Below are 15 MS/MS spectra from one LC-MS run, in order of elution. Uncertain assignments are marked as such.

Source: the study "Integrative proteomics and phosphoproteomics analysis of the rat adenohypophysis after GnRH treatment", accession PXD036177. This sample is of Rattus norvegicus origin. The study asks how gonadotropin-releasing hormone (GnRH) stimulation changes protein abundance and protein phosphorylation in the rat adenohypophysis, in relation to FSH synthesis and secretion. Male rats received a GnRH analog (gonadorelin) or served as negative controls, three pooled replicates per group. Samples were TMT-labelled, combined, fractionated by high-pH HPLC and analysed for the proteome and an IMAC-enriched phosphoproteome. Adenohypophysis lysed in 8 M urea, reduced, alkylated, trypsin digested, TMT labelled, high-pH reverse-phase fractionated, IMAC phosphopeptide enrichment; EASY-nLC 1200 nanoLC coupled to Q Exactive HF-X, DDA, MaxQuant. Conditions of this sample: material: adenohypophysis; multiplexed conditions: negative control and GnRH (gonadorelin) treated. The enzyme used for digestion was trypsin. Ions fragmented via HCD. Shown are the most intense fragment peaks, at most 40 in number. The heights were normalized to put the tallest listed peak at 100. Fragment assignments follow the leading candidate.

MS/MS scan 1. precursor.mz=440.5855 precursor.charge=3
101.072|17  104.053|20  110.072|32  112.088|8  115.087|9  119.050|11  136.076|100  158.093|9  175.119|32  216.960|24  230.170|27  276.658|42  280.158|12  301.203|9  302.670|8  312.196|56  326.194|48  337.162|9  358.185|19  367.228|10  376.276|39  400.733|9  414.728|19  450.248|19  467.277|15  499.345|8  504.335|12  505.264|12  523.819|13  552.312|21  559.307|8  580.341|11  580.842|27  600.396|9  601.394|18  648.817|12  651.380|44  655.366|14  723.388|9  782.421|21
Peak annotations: 376.276 (y1 +K(+229.16)), 504.335 (y2 +Q), 601.394 (y3 +P), 301.203 (y3²⁺), 505.264 (b2 +(+229.16)-M(+15.99)Q), 655.366 (b4-CH4SO), 101.072 (Imm-Q), 104.053 (Imm-M), 230.170 (cleaved tag)
Best match: (+229.16)-M(+15.99)QVDPQK(+229.16)
Estimated probability: 90%

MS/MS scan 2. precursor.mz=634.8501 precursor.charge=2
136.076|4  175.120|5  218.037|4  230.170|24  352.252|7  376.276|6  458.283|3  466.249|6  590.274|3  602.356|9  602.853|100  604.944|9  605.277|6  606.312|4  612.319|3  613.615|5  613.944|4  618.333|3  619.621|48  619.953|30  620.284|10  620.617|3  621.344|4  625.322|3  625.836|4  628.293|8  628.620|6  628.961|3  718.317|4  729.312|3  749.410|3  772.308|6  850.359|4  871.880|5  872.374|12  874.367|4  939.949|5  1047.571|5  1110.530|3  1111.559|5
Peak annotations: 376.276 (y1 +K(+229.16)), 602.853 (precursor-CH4SO²⁺), 625.836 (precursor-H2O²⁺), 230.170 (cleaved tag)
Best match: (+229.16)-M(+15.99)DSNSLK(+229.16)
Estimated probability: 60%
Runners-up: something unlisted - 40%

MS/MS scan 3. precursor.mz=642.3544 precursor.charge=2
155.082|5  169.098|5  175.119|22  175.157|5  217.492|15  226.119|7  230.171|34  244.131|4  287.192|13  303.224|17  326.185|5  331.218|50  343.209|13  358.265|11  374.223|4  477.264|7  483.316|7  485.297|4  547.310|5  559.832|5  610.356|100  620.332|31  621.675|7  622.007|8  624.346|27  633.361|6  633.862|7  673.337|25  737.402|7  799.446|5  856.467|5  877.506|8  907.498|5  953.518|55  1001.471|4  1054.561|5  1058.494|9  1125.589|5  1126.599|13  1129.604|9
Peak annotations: 175.119 (y1 +R), 343.209 (y3 +PA), 737.402 (y7), 907.498 (y9 +VA), 547.310 (b3 +(+229.16)-M(+15.99)VA), 326.185 (y3-NH3), 483.316 (b3-CH4SO), 610.356 (precursor-CH4SO²⁺), 230.171 (cleaved tag)
Best match: (+229.16)-M(+15.99)VAPPAEPAR
Estimated probability: 90%

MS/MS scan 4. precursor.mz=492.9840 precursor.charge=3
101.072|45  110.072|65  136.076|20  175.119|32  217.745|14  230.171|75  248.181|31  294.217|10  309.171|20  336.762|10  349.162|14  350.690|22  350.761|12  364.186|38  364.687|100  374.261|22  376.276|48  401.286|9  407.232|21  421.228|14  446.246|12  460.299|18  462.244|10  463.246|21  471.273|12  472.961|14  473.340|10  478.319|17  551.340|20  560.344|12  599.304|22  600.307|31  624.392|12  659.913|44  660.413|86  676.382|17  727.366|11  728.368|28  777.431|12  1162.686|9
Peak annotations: 376.276 (y1 +K(+229.16)), 676.382 (y5), 777.431 (y6 +T), 294.217 (b1²⁺ +(+229.16)-K(+229.16)), 350.761 (b2²⁺ +L), 401.286 (b3²⁺ +T), 551.340 (b7²⁺), 230.171 (cleaved tag)
Best match: (+229.16)-K(+229.16)LTGGADK(+229.16)
Estimated probability: 90%

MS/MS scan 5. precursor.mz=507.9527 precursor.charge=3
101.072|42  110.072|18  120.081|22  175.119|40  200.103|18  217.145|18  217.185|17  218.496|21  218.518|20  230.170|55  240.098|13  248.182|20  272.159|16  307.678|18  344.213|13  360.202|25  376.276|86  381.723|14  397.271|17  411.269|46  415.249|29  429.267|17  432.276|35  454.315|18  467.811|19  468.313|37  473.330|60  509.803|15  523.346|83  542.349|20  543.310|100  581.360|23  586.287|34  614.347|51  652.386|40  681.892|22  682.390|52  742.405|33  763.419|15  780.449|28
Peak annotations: 376.276 (y1 +K(+229.16)), 523.346 (y2 +F), 652.386 (y3 +E), 780.449 (y4 +Q), 344.213 (b1 +(+229.16)-N), 415.249 (b2 +A), 543.310 (b3 +Q), 614.347 (b4 +A), 742.405 (b5 +Q), 763.419 (y4-NH3), 381.723 (y4-H2O²⁺), 200.103 (AQ internal), 101.072 (Imm-Q), 120.081 (Imm-F), 230.170 (cleaved tag)
Best match: (+229.16)-NAQAQQEFK(+229.16)
Estimated probability: 99%

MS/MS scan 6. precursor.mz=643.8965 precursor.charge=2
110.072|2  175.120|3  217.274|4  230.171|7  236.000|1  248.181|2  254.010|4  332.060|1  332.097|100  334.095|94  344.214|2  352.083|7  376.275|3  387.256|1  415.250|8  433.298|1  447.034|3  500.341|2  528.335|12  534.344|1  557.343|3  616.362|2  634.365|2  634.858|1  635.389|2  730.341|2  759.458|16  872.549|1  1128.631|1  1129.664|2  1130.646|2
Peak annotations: 376.275 (y1 +K(+229.16)), 433.298 (y2 +G), 534.344 (y3 +T), 759.458 (y5 +PQ), 872.549 (y6 +I), 344.214 (b1 +(+229.16)-N), 415.250 (b2 +A), 528.335 (b3 +I), 387.256 (a2), 500.341 (a3), 635.389 (precursor-NH3²⁺), 230.171 (cleaved tag)
Best match: (+229.16)-NAIPQTGK(+229.16)
Estimated probability: 99%

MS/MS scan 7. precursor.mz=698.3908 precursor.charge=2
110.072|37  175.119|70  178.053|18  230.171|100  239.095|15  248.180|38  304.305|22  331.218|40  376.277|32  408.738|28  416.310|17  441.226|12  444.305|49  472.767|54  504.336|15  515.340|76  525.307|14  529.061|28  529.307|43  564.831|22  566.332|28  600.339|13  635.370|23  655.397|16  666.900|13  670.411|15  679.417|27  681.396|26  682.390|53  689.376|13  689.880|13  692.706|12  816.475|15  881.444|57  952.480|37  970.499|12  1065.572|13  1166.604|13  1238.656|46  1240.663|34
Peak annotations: 175.119 (y1 +R), 444.305 (y3 +IR), 515.340 (y4 +A), 331.218 (b1 +(+229.16)-T), 881.444 (b6), 952.480 (b7 +A), 1065.572 (b8 +I), 689.376 (precursor-H2O²⁺), 689.880 (precursor-NH3²⁺), 230.171 (cleaved tag)
Best match: (+229.16)-TYGIC(+57.02)GAIRR
Estimated probability: 90%

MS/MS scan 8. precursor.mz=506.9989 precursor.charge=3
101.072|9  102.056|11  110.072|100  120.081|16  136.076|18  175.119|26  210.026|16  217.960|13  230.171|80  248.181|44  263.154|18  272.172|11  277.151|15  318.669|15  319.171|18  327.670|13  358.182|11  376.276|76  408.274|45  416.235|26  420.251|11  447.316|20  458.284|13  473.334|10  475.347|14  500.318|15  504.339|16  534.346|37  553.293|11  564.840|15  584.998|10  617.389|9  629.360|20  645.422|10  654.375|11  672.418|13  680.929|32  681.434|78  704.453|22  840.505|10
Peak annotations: 376.276 (y1 +K(+229.16)), 504.339 (y2 +Q), 704.453 (y4 +TV), 408.274 (b3²⁺ +(+229.16)-IK(+229.16)D), 101.072 (Imm-Q), 230.171 (cleaved tag)
Best match: (+229.16)-IK(+229.16)DTVQK(+229.16)
Estimated probability: 80%
Runners-up: something unlisted - 20%

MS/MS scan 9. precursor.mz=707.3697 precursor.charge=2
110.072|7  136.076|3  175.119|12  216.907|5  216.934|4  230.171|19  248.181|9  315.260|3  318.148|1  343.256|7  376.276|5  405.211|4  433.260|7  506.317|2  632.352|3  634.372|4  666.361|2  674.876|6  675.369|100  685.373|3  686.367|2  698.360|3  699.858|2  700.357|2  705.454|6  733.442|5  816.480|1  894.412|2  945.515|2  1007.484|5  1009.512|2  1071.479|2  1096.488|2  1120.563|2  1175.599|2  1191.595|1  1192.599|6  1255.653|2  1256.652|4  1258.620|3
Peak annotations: 175.119 (y1 +R), 405.211 (y3 +TE), 1071.479 (y8), 343.256 (b1 +(+229.16)-L), 506.317 (b2 +Y), 634.372 (b3 +Q), 733.442 (b4 +V), 1009.512 (b6 +M(+15.99)E), 1007.484 (y8-CH4SO), 816.480 (b5-CH4SO), 315.260 (a1), 705.454 (a4), 675.369 (precursor-CH4SO²⁺), 698.360 (precursor-H2O²⁺), 136.076 (Imm-Y), 230.171 (cleaved tag)
Best match: (+229.16)-LYQVM(+15.99)ETER
Estimated probability: 99%

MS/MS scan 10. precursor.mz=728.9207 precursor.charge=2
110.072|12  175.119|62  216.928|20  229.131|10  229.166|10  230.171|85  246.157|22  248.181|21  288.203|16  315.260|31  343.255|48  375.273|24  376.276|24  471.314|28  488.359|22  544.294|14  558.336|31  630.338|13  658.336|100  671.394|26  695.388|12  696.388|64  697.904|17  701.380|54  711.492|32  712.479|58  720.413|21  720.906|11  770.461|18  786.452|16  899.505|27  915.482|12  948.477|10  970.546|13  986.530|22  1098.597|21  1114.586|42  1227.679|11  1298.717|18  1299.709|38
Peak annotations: 175.119 (y1 +R), 246.157 (y2 +A), 558.336 (y5 +AQL), 786.452 (y7 +VE), 915.482 (y8 +E), 986.530 (y9 +A), 1114.586 (y10 +Q), 343.255 (b1 +(+229.16)-I), 471.314 (b2 +Q), 671.394 (b4 +AE), 770.461 (b5 +V), 899.505 (b6 +E), 970.546 (b7 +A), 1098.597 (b8 +Q), 229.131 (y2-NH3), 315.260 (a1), 720.413 (precursor-NH3²⁺), 230.171 (cleaved tag)
Best match: (+229.16)-IQAEVEAQLAR
Estimated probability: 99%

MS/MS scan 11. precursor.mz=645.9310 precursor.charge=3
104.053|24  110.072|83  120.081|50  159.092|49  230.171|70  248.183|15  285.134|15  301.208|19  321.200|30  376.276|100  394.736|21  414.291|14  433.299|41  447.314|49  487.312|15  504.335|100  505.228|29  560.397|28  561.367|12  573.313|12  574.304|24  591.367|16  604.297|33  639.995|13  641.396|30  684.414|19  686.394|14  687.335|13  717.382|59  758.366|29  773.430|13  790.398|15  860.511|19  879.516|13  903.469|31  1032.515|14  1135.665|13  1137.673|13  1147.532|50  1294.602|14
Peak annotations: 687.335 (b5), 758.366 (b6 +A), 104.053 (Imm-M), 120.081 (Imm-F), 230.171 (cleaved tag)
Best match: (+229.16)-DPGMGAM(+15.99)GGMGGGMGGGM(+15.99)F
Estimated probability: 20%
Runners-up: (+229.16)-DPGMGAM(+15.99)GGM(+15.99)GGGMGGGMF - 15%; (+229.16)-DPGMGAM(+15.99)GGMGGGM(+15.99)GGGMF - 15%; something unlisted - 50%
Too few site-determining ions to place the modification firmly.

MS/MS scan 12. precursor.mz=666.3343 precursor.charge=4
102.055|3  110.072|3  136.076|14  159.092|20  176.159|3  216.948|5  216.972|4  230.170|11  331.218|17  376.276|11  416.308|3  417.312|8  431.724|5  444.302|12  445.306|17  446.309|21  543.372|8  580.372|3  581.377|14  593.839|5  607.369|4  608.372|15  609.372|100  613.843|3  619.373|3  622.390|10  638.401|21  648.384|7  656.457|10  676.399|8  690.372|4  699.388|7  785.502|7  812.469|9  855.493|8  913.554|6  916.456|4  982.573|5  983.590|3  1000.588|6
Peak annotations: 376.276 (y1 +K(+229.16)), 619.373 (y3 +GW), 676.399 (y4 +G), 431.724 (b5²⁺), 110.072 (Imm-H), 136.076 (Imm-Y), 159.092 (Imm-W), 230.170 (cleaved tag)
Best match: (+229.16)-HYGFQLYQSDPSGNYGGWK(+229.16)
Estimated probability: 60%
Runners-up: something unlisted - 40%

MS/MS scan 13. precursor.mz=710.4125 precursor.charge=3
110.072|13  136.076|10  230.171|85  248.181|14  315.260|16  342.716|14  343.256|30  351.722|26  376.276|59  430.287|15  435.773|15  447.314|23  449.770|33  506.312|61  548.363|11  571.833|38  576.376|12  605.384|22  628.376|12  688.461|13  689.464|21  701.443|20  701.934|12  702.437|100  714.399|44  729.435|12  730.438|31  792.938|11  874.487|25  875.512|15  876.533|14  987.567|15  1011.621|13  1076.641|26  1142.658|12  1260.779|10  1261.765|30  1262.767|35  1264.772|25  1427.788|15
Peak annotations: 376.276 (y1 +K(+229.16)), 447.314 (y2 +A), 548.363 (y3 +T), 605.384 (y4 +G), 702.437 (y5 +P), 351.722 (y5²⁺), 874.487 (y7 +GD), 987.567 (y8 +L), 449.770 (b6²⁺), 1011.621 (b7 +L), 506.312 (b7²⁺), 1142.658 (b8 +M), 571.833 (b8²⁺), 628.376 (b9²⁺ +L), 1427.788 (b11 +GD), 714.399 (b11²⁺), 430.287 (y2-NH3), 342.716 (y5-H2O²⁺), 230.171 (cleaved tag)
Best match: (+229.16)-RGDINLLMLGDPGTAK(+229.16)
Estimated probability: 99%

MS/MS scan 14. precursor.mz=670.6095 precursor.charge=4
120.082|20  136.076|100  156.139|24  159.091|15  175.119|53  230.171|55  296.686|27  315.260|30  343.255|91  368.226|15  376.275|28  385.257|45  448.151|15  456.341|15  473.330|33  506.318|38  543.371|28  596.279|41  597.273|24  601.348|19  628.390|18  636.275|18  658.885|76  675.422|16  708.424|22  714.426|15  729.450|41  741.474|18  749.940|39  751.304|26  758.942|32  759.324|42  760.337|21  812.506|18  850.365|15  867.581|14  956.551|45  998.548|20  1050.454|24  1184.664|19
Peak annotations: 175.119 (y1 +R), 636.275 (y5), 751.304 (y6 +D), 850.365 (y7 +V), 1050.454 (y9 +AE), 658.885 (b8²⁺), 708.424 (b9²⁺ +V), 758.942 (b10²⁺ +T), 749.940 (b10-H2O²⁺), 956.551 (b14-NH3²⁺), 448.151 (DC(+57.02)TA internal), 120.082 (Imm-F), 230.171 (cleaved tag)
Best match: (+229.16)-K(+229.16)EFPGLADVTIAEVDC(+57.02)TAER
Estimated probability: 90%

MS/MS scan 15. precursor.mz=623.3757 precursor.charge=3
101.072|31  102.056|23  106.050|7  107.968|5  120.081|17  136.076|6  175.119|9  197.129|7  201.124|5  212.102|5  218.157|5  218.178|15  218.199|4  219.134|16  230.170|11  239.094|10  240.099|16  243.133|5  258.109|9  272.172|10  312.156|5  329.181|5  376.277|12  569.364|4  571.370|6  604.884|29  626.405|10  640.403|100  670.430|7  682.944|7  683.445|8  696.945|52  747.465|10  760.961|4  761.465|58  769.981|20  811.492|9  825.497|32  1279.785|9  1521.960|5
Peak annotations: 106.050 (y1 +S), 219.134 (y2 +L), 569.364 (b8²⁺), 604.884 (b9²⁺ +A), 1279.785 (b10 +A), 640.403 (b10²⁺), 696.945 (b11²⁺ +I), 761.465 (b12²⁺ +E), 825.497 (b13²⁺ +Q), 201.124 (y2-H2O), 329.181 (y3-H2O), 240.099 (EQ-H2O internal), 243.133 (EL internal), 258.109 (EQ internal), 101.072 (Imm-Q), 102.056 (Imm-E), 230.170 (cleaved tag)
Best match: (+229.16)-SVLRPELLAAIEQLS
Estimated probability: 99%